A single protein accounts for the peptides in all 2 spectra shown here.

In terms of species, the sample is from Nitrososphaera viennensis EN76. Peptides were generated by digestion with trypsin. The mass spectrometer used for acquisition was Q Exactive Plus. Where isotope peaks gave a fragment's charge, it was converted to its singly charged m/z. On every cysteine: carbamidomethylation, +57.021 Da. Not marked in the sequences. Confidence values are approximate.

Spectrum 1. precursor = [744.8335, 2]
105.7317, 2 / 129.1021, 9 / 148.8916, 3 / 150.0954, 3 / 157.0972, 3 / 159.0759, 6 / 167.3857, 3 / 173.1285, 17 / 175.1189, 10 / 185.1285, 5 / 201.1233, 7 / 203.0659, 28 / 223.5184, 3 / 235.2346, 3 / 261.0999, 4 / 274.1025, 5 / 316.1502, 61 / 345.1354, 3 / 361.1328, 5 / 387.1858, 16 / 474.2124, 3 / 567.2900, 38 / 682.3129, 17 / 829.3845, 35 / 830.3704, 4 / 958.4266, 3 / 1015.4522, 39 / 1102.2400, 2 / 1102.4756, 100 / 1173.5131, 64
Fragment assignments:
y1+: 175.12
y5+: 567.29
y6+: 682.31
y7+: 829.38
y8+: 958.43
y9+: 1015.45
y10+: 1102.48
y11+: 1173.51
b2+: 203.07
b3+: 316.15
b4+: 387.19
b5+: 474.21
internal AS: 159.08
internal IA: 185.13
internal SGE: 274.10
internal DGST: 361.13
Candidates, best first:
- SDIASGEFDGSTFR, 99%

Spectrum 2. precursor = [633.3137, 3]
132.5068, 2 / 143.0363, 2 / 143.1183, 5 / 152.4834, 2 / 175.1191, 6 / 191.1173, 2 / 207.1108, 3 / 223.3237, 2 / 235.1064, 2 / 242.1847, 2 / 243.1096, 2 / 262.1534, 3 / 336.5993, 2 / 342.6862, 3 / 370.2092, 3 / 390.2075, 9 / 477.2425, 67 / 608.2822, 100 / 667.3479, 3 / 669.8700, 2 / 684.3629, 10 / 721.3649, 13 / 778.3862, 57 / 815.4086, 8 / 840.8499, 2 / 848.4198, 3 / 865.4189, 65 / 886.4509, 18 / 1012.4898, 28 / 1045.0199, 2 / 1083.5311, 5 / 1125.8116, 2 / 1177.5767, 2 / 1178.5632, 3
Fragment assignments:
y1+: 175.12
y2+: 262.15
y3+: 390.21
y4+: 477.24
y5+: 608.28
y6+: 721.36
y7+: 778.39
y8+: 865.42
y9+: 1012.49
y10+: 1083.53
b2+: 242.18
b6+: 684.36
b6++: 342.69
b7+: 815.41
b8+: 886.45
b11+: 1177.58
b6-NH3+: 667.35
internal FS-CO: 207.11
internal FS: 235.11
internal NQ: 243.11
Candidates, best first:
- LKEANQMAFSGLMSQSR, 99%

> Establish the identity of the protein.
Mevalonate kinase (mvk, A0A060HIS7).

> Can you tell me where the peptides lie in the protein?
SDIASGEFDGSTFR (59-72), LKEANQMAFSGLMSQSR (213-229).

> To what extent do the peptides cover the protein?
Residues covered: 31; residues in the protein: 331; coverage: 9%.